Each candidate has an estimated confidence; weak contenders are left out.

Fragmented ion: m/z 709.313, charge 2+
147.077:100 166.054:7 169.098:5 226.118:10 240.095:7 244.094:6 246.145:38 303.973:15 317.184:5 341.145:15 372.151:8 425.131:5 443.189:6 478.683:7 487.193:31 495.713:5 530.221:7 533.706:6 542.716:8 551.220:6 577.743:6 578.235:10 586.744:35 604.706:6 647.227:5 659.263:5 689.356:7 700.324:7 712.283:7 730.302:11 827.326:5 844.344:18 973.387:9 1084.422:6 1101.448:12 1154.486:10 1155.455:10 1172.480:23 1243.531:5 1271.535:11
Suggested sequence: PQDSGSSANEQAVQ (prob. 0.99)
Calculated monoisotopic mass: 1416.6117 Da; Explained intensity: 57%; Cleavages seen: 9 of 13; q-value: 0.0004; Measured neutral mass: 1416.611 Da
Ions assigned: 147.077 is y1, 226.118 is b2, 244.094 is internal QD, 246.145 is y2, 317.184 is y3, 341.145 is b3, 372.151 is internal NEQ, 443.189 is internal ANEQ, 659.263 is b7, 712.283 is b8-H2O, 730.302 is b8, 844.344 is b9, 973.387 is b10, 1084.422 is b11-NH3, 1101.448 is b11, 1155.455 is b12-NH3, 1172.480 is b12

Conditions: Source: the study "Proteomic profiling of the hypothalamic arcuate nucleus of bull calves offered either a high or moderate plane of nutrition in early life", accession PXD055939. The sample derives from Bos taurus. Recorded for this sample: material: hypothalamic arcuate nucleus. Cleavage enzyme: trypsin. Setup: Q Exactive HF, HCD.